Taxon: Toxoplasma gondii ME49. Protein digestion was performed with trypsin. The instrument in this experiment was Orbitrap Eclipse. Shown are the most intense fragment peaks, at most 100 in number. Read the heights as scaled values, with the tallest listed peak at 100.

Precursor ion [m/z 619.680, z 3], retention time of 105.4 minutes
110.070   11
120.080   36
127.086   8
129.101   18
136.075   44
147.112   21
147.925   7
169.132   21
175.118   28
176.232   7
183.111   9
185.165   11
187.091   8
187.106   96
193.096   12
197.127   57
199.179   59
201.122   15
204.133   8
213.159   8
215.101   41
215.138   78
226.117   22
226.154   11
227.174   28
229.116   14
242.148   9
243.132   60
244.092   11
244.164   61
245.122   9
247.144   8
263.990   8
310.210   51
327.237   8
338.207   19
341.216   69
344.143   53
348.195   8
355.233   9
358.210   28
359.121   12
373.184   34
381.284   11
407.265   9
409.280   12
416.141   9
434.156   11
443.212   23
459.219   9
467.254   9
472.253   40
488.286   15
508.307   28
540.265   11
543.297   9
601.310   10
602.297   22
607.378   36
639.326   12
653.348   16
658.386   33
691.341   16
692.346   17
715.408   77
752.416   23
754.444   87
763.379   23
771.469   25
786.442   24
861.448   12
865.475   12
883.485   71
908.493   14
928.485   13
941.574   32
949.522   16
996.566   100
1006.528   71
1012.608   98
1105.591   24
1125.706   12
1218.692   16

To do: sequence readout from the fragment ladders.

Precursor m/z 619.680, charge 3+, neutral mass 1856.018 Da.

y ions, from the C-terminus, starting at water plus a proton (19.018):
y1 147.112: +128.094 = K
y2 244.164: +97.052 = P
y 715.408: +471.244 = an unread stretch
y 786.442: +71.034 = A
y 949.522: +163.080 = Y
y 1006.528: +57.006 = G
y 1105.591: +99.063 = V
y 1218.692: +113.101 = L/I
Remaining mass between the last y ion and MH+: 638.33 = an unread stretch

For the b series, read from the N-terminus and start from a proton (1.007):
b2 215.101: +214.094 = possibly D + V (order not shown)
b3 344.143: +129.042 = E
b4 443.212: +99.069 = V
b5 540.265: +97.053 = P
b6 639.326: +99.061 = V
b7 752.416: +113.090 = L/I
b9 908.493: +156.077 = possibly G + V (order not shown)

Sequence with mass gaps: (214.094 Da)EVPVLVGYA(471.244 Da)PK. Leu and Ile weigh the same, so both are written L.

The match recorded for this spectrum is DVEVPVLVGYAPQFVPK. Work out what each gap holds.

The gap of 214.094 is DV, calculated 214.095.
The gap of 471.244 is PQFV, calculated 471.248.
Peptide mass: 1856.008 Da (calculated).

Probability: 99%
Explained peaks:
- 187.11: a2
- 715.41: y6
- 1006.53: y9
- 244.16: y2
- 344.14: b3
- 310.21: internal PVL
- 136.08: immonium Y
- 215.10: b2
- 472.25: internal PQFV
- 120.08: immonium F
- 373.18: internal PQF
- 358.21: y6^2
- 1105.59: y10
- 786.44: y7
- 752.42: b7
- 443.21: b4
- 147.11: y1
- 129.10: y1-H2O
- 949.52: y8
- 1218.69: y11
- 908.49: b9
- 639.33: b6
- 409.28: internal VPVL
- 226.15: y2-H2O
- 540.27: b5
Likely co-fragmented peptide: EILEFVTFLK, 2+, precursor 619.86. Ions: b2 243.13, y3 407.27, y4 508.31, y5 607.38, y6 754.44, y7 883.49, y8 996.57